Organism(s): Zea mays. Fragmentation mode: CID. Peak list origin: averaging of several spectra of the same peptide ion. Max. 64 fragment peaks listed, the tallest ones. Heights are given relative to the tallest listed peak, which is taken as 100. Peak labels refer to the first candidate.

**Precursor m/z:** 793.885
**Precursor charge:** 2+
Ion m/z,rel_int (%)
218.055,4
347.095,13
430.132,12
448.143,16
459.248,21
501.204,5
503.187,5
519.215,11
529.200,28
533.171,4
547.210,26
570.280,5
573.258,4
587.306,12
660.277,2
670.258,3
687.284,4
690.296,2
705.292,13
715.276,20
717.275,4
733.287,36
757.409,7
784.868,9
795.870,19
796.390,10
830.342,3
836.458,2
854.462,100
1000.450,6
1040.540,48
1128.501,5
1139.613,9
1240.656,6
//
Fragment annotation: y(9) 854.462; y(10) 1040.540; b(6) 733.287; b(5)-H2O 529.200; b(5) 547.210; y(5) 459.248; b(6)-H2O 715.276; b(4) 448.143; a(6) 705.292; b(3) 347.095; b(4)-H2O 430.132; y(6) 587.306; a(5) 519.215; y(11) 1139.613; precursor-H2O++ 784.868; y(8) 757.409; y(12) 1240.656; b(9) 1000.450; y(6)-NH3 570.280; b(10) 1128.501; b(2) 218.055; b(7) 830.342; y(9)-H2O 836.458
Potential peptides:
- C[Carbamidomethyl]GETVWPGIQPSAGK [almost certain]
Modified residues: carbamidomethylation on C1
Chemical formula: C69H107N19O22S
Bonds covered: 8 of 14
Order not fixed by the main ion series: C1-G2, G8-I9, P11-K15